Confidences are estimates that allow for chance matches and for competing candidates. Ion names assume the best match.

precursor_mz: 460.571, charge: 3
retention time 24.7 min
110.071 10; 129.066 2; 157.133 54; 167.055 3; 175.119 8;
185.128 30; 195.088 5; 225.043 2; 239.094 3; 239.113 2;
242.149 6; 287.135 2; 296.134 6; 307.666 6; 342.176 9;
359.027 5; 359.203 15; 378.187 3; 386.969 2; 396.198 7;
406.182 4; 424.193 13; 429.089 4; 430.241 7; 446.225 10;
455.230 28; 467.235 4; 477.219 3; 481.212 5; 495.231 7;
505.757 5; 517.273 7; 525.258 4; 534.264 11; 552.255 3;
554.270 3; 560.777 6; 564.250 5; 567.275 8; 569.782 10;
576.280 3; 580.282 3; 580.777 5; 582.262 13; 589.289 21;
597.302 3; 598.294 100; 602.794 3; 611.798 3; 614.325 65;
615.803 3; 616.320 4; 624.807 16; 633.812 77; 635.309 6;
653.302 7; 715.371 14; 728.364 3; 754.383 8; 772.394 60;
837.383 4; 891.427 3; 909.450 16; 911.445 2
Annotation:
598.294 → y13++
633.812 → y14++
614.325 → y6
772.394 → y8
157.133 → a2
185.128 → b2
455.230 → y9++
589.289 → y13-H2O++
909.450 → y9
624.807 → y14-H2O++
359.203 → y3
715.371 → y7
534.264 → y11++
110.071 → Imm-H
569.782 → y12++
446.225 → y9-H2O++
342.176 → y3-NH3
175.119 → y1
754.383 → y8-H2O
517.273 → y5
430.241 → y4
242.149 → b3
560.777 → y12-H2O++
296.134 → int. GTH
307.666 → y6++
505.757 → y10++
195.088 → int. HG
525.258 → y11-H2O++
378.187 → y8-NH3++
597.302 → y6-NH3
129.066 → int. AG
287.135 → int. GAGT
239.113 → int. TH
Proposed peptides:
* LAGAGTHGTPSAPSR - 99%
Modified residues: none | Theoretical neutral mass: 1378.6953 Da | Intensity explained: 82% | Cleavages seen: 13 of 14 | Protein's organism: Homo sapiens | Measured neutral mass: 1378.691 Da | Stretches of unproven order: P13-S14

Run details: The sample was prepared from Homo sapiens. The peptide ions were fragmented by HCD.